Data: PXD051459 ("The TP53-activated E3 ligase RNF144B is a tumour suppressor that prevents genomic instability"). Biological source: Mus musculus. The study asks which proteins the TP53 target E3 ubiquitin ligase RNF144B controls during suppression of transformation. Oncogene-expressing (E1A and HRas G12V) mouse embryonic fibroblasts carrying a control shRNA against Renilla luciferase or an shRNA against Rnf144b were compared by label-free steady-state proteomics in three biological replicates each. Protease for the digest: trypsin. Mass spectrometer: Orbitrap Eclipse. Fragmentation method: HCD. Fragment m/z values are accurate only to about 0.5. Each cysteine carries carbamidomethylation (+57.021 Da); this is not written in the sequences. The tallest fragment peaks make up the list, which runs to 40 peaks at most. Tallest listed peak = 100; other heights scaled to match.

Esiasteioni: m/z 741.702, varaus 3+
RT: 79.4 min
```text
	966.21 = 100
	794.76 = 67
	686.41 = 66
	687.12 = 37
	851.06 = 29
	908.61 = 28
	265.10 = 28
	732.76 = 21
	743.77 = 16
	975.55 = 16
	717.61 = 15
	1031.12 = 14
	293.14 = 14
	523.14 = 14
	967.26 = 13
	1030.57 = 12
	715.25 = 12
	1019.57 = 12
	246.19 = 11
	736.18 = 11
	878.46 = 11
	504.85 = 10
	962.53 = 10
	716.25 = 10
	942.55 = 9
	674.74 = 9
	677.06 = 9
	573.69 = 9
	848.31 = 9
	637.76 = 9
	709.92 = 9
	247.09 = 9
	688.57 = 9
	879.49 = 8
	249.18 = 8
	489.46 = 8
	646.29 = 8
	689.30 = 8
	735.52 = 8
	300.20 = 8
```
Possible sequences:
1. YEDDITDPERPLSFGVTLR (0.99)
Modified residues: none
Theoretical neutral mass: 2222.0855 Da
Organism: Mus musculus
Observed mass: 2222.084 Da
Order not shown by the fragments: R10-R19
Labelled peaks:
```text
	966.21 = 100 [y17++]
	794.76 = 67 [y14++]
	686.41 = 66 [y12++]
	687.12 = 37 [none]
	851.06 = 29 [y15++]
	908.61 = 28 [y16++]
	265.10 = 28 [a2]
	732.76 = 21 [none]
	743.77 = 16 [y13++]
	975.55 = 16 [none]
	717.61 = 15 [none]
	1031.12 = 14 [none]
	293.14 = 14 [b2]
	523.14 = 14 [b4]
	967.26 = 13 [none]
	1030.57 = 12 [y18++]
	715.25 = 12 [none]
	1019.57 = 12 [none]
	246.19 = 11 [none]
	736.18 = 11 [none]
	878.46 = 11 [none]
	504.85 = 10 [none]
	962.53 = 10 [none]
	716.25 = 10 [none]
	942.55 = 9 [none]
	674.74 = 9 [none]
	677.06 = 9 [none]
	573.69 = 9 [y10++]
	848.31 = 9 [none]
	637.76 = 9 [y11++]
	709.92 = 9 [none]
	247.09 = 9 [none]
	688.57 = 9 [none]
	879.49 = 8 [none]
	249.18 = 8 [none]
	489.46 = 8 [none]
	646.29 = 8 [none]
	689.30 = 8 [none]
	735.52 = 8 [none]
	300.20 = 8 [none]
```